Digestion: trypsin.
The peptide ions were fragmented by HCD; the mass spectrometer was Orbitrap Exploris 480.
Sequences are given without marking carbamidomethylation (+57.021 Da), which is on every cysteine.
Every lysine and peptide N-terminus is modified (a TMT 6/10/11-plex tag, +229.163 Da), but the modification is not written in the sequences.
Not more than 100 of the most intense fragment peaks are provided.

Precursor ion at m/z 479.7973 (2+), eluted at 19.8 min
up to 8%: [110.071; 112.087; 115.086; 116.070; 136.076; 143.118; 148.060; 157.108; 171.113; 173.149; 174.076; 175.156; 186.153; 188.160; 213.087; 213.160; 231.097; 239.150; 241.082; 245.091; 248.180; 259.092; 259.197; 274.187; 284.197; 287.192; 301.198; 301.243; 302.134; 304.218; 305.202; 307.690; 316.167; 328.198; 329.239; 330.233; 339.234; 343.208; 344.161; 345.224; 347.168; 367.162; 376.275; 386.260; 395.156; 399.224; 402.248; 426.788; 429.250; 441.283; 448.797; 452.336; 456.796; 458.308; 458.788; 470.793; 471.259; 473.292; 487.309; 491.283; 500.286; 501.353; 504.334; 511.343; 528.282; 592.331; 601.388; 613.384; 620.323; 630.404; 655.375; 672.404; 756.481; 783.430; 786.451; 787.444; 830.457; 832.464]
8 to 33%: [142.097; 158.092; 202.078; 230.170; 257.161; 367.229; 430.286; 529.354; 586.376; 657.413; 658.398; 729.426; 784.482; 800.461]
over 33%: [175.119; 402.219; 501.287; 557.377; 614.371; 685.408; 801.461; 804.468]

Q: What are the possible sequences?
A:
* AAEIAVR (0.90)

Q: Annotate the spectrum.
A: [(175.119, "y1"), (274.187, "y2"), (345.224, "y3"), (458.308, "y4"), (501.287, "b3"), (614.371, "b4"), (685.408, "b5"), (784.482, "b6"), (157.108, "y1-H2O"), (158.092, "y1-NH3"), (257.161, "y2-NH3"), (328.198, "y3-NH3"), (441.283, "y4-NH3"), (473.292, "a3"), (586.376, "a4"), (657.413, "a5"), (756.481, "a6"), (470.793, "precursor-H2O 2+"), (143.118, "AV-CO internal"), (171.113, "AV internal"), (284.197, "IAV internal"), (112.087, "R-NH3 immonium"), (230.170, "cleaved tag")]

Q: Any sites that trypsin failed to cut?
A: Zero missed sites.